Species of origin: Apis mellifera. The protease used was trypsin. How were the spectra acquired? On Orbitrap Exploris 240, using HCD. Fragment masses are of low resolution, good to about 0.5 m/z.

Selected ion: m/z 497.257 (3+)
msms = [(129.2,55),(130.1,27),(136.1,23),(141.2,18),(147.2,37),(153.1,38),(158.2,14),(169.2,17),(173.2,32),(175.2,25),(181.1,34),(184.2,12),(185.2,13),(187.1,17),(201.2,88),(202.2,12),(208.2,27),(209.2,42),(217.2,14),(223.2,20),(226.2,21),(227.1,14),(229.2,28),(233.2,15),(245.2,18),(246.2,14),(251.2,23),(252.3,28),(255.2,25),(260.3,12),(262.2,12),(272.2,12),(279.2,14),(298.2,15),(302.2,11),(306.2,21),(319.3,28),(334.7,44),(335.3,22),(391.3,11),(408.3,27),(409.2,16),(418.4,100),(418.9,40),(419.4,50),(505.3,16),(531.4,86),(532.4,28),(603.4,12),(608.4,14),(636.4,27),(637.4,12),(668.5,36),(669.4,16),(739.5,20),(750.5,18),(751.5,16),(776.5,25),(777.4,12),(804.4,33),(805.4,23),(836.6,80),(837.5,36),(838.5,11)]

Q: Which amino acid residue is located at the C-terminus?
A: R, that is, arginine.

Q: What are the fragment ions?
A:
ion	m/z
y1-NH3	158.2
y1	175.2
b2-H2O	208.2
b2-NH3	209.2
b2	226.2
b3-H2O	279.2
y3-NH3	302.2
y3	319.3
b4-H2O	408.3
y4	418.4
y8 2+	418.9
y5	531.4
y5 M+1	532.4
b6-H2O	636.4
y6	668.5
y6 M+1	669.4
y7	739.5
y8	836.6
y8 M+1	837.5

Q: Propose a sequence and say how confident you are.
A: QPAEPMPAHIVSGR [99%]